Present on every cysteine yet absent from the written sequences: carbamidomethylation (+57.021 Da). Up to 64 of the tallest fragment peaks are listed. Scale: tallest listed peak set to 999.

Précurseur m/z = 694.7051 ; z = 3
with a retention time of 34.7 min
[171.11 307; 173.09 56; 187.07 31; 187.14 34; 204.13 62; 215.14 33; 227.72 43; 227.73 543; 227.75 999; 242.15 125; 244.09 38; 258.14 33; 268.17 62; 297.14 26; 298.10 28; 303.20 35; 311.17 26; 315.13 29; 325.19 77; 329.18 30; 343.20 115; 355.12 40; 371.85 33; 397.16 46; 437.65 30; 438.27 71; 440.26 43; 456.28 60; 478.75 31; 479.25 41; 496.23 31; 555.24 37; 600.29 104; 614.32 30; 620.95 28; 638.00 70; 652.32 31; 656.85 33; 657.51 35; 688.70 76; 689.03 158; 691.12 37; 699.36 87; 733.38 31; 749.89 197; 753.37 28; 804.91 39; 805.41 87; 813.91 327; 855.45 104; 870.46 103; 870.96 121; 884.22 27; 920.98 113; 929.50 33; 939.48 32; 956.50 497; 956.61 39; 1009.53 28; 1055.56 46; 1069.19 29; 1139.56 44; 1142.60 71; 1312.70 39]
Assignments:
204.13	y2
303.20	y3
440.26	y4
600.29	y5
699.36	y6
855.45	y8
956.50	y9
478.75	y9++
1055.56	y10
1142.60	y11
1312.70	y13
749.89	y15++
813.91	y16++
870.46	y17++
920.98	y18++
614.32	y18+++
638.00	y19+++
171.11	b2
242.15	b3
343.20	b4
456.28	b5
804.91	y16-H2O++
805.41	y16-NH3++
325.19	b4-H2O
438.27	b5-H2O
753.37	b8-NH3
1009.53	b11-H2O
688.70	prec-H2O+++
689.03	prec-NH3+++
173.09	internal AT
187.07	internal GE
187.14	internal TL-CO
215.14	internal TL
244.09	internal GEG
258.14	internal GLS
298.10	internal CH
315.13	internal QGE
397.16	internal VCH
496.23	internal VVCH
870.96	y17++ isotope
Top hit: AVATLQGEGLSVTGVVCHVGK
Posterior probability: 99%
Chemical formula: C89H152N26O29S | Precursor mass error: -0.2 ppm | Explained intensity: 61% | Measured neutral mass: 2081.093 Da

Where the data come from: The protein sample was treated with trypsin for digestion. Fragmented by HCD.